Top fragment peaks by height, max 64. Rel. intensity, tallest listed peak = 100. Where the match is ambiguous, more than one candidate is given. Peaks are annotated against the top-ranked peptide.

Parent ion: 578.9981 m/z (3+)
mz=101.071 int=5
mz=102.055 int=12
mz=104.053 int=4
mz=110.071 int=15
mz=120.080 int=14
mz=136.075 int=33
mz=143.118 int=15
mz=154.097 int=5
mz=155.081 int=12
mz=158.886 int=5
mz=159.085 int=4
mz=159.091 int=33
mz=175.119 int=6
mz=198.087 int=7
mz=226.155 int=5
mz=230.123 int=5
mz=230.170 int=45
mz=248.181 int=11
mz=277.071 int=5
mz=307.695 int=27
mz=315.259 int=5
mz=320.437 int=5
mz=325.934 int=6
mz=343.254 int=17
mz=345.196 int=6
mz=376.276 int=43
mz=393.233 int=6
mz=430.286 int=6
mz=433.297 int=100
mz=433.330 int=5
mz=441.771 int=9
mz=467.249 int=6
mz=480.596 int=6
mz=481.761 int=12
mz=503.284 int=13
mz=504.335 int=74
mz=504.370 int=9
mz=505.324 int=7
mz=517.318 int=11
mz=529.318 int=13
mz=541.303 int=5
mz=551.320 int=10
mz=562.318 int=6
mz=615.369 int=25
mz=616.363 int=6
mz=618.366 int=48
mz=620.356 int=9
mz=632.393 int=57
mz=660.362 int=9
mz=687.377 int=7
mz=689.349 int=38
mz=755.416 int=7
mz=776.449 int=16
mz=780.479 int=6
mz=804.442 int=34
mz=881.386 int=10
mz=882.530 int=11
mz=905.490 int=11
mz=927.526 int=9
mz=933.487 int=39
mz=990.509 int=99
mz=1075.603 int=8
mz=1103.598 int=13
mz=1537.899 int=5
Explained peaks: 101.07 is immonium Q, 102.06 is immonium E, 159.09 is immonium W, 230.17 is cleaved tag, 315.26 is a1, 343.25 is b1, 376.28 is y1, 430.29 is b2, 433.30 is y2, 504.34 is y3, 517.32 is b3, 615.37 is y4-NH3, 618.37 is b4, 632.39 is y4, 776.45 is a5, 804.44 is b5, 905.49 is a6, 933.49 is b6, 990.51 is b7, 1075.60 is a8, 1103.60 is b8
Matches: {"(tmt)-LSSTWEGIQAGK(tmt)": "99%"}
Mods: a TMT 6/10/11-plex tag on the N-terminus and a TMT 6/10/11-plex tag on K12 | Calculated mass: 1733.9718 Da | Mass error: +0.4 ppm | Explained intensity: 63% | Bond coverage: 11 of 11 | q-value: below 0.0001 | Protein match: Transaldolase (TALDO1, A0ABI7W701) | Position in protein: 143-154 | Residues whose order the peaks leave open: none

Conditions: This sample is of Felis catus origin. The sample: material: kidney medulla. The protease here was trypsin. Acquisition was done on Orbitrap Fusion Lumos.